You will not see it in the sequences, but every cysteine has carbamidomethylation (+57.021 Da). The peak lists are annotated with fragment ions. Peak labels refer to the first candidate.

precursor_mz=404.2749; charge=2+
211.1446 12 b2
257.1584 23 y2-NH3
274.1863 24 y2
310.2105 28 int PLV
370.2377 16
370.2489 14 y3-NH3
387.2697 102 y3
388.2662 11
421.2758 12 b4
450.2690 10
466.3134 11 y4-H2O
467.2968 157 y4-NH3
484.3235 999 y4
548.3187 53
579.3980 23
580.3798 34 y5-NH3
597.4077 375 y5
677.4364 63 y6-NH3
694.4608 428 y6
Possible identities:
* LPLPLVR	moderate, 65%
* IPLPLVR	very low, 35%
I/L variants: identical fragment masses.
Measured neutral mass: 806.535 Da

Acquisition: The sample analysed here came from Schizosaccharomyces pombe 927. The sample: material: mitochondria; extract: anti-cMyc immunoprecipitate. The protein sample was treated with trypsin for digestion. The experiment used timsTOF Pro as its mass spectrometer.